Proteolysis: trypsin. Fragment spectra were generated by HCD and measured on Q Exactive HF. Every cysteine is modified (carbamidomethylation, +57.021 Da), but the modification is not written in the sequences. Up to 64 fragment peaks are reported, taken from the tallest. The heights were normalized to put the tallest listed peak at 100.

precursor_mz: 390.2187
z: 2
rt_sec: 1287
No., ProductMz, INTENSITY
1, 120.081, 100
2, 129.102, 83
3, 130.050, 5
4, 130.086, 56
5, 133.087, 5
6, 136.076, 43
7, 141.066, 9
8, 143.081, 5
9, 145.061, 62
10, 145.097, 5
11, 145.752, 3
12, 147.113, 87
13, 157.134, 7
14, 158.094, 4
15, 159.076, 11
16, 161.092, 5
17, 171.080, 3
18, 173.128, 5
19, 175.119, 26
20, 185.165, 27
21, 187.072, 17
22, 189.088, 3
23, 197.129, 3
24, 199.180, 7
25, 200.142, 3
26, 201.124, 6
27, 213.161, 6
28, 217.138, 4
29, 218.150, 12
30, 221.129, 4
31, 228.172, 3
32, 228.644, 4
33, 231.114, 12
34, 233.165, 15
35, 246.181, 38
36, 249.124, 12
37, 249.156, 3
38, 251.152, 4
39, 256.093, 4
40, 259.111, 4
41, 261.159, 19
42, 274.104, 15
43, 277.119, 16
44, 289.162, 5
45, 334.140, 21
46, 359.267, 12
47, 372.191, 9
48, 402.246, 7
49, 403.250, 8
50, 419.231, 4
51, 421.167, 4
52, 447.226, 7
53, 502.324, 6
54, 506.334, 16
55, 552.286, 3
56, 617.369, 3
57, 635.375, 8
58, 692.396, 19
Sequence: SGEFLVK
Probability correct: 99%
Modified residues: none
Chemical formula: C36H58N8O11
Calculated monoisotopic mass: 778.4225 Da
Bonds covered: 6 of 6
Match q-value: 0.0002
Measured neutral mass: 778.423 Da
Assignments:
120.081: imm. F
129.102: y1-18
130.086: y1-17
145.061: b2
147.113: y1
159.076: int(GE-28)
185.165: int(LV-28)
187.072: int(GE)
213.161: int(LV)
228.172: y2-18
233.165: int(FL-28)
246.181: y2
249.124: int(EF-28)
256.093: b3-18
261.159: int(FL)
274.104: b3
277.119: int(EF)
334.140: int(GEF)
359.267: y3
421.167: b4
447.226: int(GEFL)
506.334: y4
617.369: y5-18
635.375: y5
692.396: y6